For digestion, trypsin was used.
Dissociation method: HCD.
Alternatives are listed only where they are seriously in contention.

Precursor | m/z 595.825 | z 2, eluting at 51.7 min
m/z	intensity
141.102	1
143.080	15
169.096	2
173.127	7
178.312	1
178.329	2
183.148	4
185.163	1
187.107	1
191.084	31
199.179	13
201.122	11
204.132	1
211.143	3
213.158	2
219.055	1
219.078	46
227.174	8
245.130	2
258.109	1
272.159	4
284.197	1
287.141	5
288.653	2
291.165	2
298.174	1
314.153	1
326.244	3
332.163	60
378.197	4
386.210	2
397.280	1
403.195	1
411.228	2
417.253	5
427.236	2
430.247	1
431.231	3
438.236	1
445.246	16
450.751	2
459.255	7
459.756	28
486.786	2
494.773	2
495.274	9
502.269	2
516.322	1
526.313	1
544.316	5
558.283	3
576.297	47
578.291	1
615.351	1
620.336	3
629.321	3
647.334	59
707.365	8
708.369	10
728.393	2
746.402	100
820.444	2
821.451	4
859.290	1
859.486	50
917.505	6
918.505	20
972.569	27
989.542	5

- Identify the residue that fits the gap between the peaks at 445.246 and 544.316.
  The gap amounts to 99.070; the matching residue is valine (V) at residue mass 99.068.

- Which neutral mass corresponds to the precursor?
  The calculation (m/z − 1.00728) × 2 returns 1189.635 Da.

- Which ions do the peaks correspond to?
  204.132 y2, 291.165 y3, 378.197 y4, 576.297 y6, 288.653 y6(2+), 647.334 y7, 746.402 y8, 859.486 y9, 430.247 y9(2+), 972.569 y10, 486.786 y10(2+), 219.078 b2, 332.163 b3, 445.246 b4, 544.316 b5, 615.351 b6, 187.107 y2-NH3, 558.283 y6-H2O, 629.321 y7-H2O, 728.393 y8-H2O, 314.153 b3-H2O, 427.236 b4-H2O, 191.084 a2, 417.253 a4, 516.322 a5, 141.102 AP-CO internal, 169.096 AP internal, 185.163 IV-CO internal, 199.179 LI-CO internal, 213.158 IV internal, 227.174 LI internal, 245.130 ML internal, 284.197 IVA internal, 326.244 LIV internal, 397.280 LIVA internal

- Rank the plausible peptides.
  1. SMLIVAPTSSGK (99%)
Another precursor seems to contribute: SLAPLSSSLASR [z=2] - 201.122 b2, 272.159 b3, 620.336 y6, 707.365 y7, 820.444 y8, 917.505 y9